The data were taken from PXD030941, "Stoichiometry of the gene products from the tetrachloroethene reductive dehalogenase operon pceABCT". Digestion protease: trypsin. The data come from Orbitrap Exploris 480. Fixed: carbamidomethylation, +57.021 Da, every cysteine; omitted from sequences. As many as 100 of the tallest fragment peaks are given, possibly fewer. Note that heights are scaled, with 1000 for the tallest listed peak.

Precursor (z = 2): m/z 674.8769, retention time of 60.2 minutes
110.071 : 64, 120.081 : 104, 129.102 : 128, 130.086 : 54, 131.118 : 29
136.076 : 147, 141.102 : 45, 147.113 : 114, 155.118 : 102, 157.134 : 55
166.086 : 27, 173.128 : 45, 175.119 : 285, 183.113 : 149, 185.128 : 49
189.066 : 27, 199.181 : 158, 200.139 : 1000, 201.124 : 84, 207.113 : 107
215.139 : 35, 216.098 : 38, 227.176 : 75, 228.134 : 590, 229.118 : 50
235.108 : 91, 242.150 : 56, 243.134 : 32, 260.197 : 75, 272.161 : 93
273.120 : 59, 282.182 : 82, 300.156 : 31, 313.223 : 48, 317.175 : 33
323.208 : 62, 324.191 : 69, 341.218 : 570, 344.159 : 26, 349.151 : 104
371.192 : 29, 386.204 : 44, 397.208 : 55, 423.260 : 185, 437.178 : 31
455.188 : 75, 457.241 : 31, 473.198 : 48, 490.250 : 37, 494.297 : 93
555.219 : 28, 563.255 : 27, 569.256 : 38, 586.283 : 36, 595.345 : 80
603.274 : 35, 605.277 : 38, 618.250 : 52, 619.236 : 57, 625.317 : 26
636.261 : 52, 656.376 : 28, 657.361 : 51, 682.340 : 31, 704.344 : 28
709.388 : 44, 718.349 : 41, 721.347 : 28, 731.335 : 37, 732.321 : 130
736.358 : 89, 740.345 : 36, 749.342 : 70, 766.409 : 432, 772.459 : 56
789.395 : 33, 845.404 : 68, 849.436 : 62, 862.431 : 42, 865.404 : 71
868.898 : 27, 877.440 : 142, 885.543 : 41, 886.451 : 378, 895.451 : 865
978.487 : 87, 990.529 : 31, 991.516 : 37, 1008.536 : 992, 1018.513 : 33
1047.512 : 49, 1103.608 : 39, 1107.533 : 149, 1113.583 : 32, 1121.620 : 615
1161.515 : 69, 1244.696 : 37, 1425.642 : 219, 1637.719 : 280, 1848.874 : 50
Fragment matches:
| m/z | ion |
|---|---|
| 147.11 | y(1) |
| 260.20 | y(2) |
| 423.26 | y(3) |
| 494.30 | y(4) |
| 595.35 | y(5) |
| 709.39 | y(6) |
| 766.41 | y(7) |
| 895.45 | y(8) |
| 1008.54 | y(9) |
| 1121.62 | y(10) |
| 228.13 | b(2) |
| 341.22 | b(3) |
| 129.10 | y(1)-H2O |
| 130.09 | y(1)-NH3 |
| 877.44 | y(8)-H2O |
| 990.53 | y(9)-H2O |
| 991.52 | y(9)-NH3 |
| 1103.61 | y(10)-H2O |
| 323.21 | b(3)-H2O |
| 324.19 | b(3)-NH3 |
| 200.14 | a(2) |
| 313.22 | a(3) |
| 199.18 | int. LL-CO |
| 207.11 | int. AY-CO |
| 215.14 | int. IE-CO |
| 216.10 | int. NT |
| 227.18 | int. LL |
| 235.11 | int. AY |
| 243.13 | int. IE |
| 273.12 | int. GNT |
| 300.16 | int. IEG |
| 344.16 | int. GNTA |
| 136.08 | immonium Y |
Candidate sequences:
1. NLLIEGNTAYLK (99%)
Modified residues: none; Monoisotopic mass: 1347.7398 Da; Mass error: -0.4 ppm; Intensity explained: 61%; Cleavages seen: 10 of 11; Order taken from the database: N1-L2
Further peaks fit a co-eluting peptide: LQEIEGLEFDR [z=2] - y(1) 175.12, b(2) 242.15, b(3) 371.19, y(6) 736.36, y(7) 865.40, y(8) 978.49, y(9) 1107.53